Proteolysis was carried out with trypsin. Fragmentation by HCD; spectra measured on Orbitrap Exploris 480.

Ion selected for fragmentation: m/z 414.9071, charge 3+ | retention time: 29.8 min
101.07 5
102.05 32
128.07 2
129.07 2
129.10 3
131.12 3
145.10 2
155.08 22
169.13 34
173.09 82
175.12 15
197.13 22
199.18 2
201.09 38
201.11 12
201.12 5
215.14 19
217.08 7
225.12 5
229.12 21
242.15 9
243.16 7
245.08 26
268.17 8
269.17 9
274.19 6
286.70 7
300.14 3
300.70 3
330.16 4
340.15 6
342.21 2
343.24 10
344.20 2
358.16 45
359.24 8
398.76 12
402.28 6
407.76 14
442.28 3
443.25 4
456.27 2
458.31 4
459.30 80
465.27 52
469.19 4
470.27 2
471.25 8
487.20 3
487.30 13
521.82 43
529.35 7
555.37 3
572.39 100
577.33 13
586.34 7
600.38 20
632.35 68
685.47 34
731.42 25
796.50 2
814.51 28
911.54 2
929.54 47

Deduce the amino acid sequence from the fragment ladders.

Precursor at m/z 414.9071 and 3+, hence neutral mass 1241.699 Da.

y ladder, starting at 19.018 for water plus a proton, read from the C-terminus:
y1 175.12: +156.10 = R
y2 274.19: +99.07 = V
y3 402.28: +128.09 = K
y4 459.30: +57.02 = G
y5 572.39: +113.09 = L/I
y6 685.47: +113.08 = L/I
y7 814.51: +129.04 = E
y8 929.54: +115.03 = D
Whole peptide (MH+) minus the last y ion: 313.17 = an unread stretch

These steps get as far as [313.17 Da]DELLGKVR, leaving the gaps open. L = Leu or Ile.

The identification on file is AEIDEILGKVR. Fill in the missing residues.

313.17 = AEI (calculated 313.164)
The whole peptide comes to 1241.698 Da, against 1241.699 measured.

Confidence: confident, 99%
Ions assigned:
572.39 → y5
173.09 → a2
459.30 → y4
465.27 → y8++
929.54 → y8
358.16 → internal EID
521.82 → y9++
201.09 → b2
685.47 → y6
102.05 → imm. E
814.51 → y7
245.08 → internal DE
229.12 → internal ID
175.12 → y1
407.76 → y7++
577.33 → y10-H2O++
398.76 → y7-H2O++
343.24 → y6++
471.25 → internal IDEI
586.34 → y10++
217.08 → internal DE-CO
286.70 → y5++
274.19 → y2
340.15 → internal EID-H2O
402.28 → y3
201.12 → internal ID-CO
555.37 → y5-NH3
487.20 → internal EIDE
442.28 → y4-NH3
796.50 → y7-H2O
456.27 → y8-H2O++
911.54 → y8-H2O